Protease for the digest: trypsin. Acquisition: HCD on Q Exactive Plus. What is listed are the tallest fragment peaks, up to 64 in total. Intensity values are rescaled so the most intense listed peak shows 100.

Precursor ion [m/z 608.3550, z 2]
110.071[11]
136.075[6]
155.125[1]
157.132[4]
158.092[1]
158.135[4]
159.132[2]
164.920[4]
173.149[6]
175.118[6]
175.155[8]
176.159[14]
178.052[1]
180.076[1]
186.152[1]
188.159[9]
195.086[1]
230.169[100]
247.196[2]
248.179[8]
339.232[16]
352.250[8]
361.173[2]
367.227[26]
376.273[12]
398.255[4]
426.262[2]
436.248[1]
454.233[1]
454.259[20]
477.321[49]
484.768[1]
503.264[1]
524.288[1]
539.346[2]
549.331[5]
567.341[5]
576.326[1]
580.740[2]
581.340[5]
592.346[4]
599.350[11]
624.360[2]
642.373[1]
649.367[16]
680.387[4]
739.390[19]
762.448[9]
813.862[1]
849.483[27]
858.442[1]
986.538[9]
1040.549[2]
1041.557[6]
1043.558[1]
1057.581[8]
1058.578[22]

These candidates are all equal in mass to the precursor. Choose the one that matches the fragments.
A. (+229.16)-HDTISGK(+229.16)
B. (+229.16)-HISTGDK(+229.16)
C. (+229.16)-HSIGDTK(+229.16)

Answer: C ((+229.16)-HSIGDTK(+229.16)).

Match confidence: secure, 99%
Fragment assignments:
- y1, 376.273
- y2, 477.321
- y3, 592.346
- y4, 649.367
- y5, 762.448
- y6, 849.483
- b1, 367.227
- b2, 454.259
- b3, 567.341
- b4, 624.360
- b5, 739.390
- b2-H2O, 436.248
- b3-H2O, 549.331
- a1, 339.232
- a2, 426.262
- a3, 539.346
- precursor-H2O²⁺, 599.350
- immonium H, 110.071
- cleaved tag, 230.169